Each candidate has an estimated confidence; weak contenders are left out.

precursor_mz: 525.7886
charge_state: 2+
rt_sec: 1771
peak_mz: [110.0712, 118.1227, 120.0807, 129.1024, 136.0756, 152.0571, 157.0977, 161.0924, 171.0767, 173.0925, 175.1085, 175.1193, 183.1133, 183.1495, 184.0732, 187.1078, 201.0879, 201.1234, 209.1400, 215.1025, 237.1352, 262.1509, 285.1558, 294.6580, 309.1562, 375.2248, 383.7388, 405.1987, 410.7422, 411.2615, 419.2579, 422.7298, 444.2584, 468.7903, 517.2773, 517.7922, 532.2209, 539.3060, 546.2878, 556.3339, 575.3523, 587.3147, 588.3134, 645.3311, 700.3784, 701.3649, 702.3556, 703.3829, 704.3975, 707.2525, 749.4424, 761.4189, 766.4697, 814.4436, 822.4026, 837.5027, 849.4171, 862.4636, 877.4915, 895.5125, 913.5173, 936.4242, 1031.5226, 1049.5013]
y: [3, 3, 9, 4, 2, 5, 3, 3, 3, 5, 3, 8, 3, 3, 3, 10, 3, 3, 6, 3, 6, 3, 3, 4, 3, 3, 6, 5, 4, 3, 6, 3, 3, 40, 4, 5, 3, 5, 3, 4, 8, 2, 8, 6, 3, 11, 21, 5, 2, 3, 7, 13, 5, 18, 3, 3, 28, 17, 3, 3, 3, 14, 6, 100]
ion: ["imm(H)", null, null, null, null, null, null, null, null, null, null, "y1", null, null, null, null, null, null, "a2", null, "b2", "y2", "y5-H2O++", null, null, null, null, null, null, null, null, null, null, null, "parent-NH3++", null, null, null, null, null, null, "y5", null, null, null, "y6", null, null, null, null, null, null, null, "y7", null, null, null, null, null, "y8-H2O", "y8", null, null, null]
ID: HVINPVESR
Chance of being right: 90%
Formula: C45H75N15O14; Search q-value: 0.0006; Species: Homo sapiens; Precursor neutral mass: 1049.563 Da
Likely interfering peptide: DVAPLPQRR (2+, m/z 526.30): b2 215.1025, y4 556.3339, y6 766.4697, y7 837.5027, b8 877.4915

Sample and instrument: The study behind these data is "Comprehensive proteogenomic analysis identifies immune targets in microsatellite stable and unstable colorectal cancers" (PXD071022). Sample from Homo sapiens. Recorded for this sample: material: primary tumor tissue (colon); clinical group: colorectal adenocarcinoma; extract: HLA class I peptides (W6/32 immunoprecipitation). Take into account that no protease digestion was applied to these peptides. Measured on Orbitrap Ascend.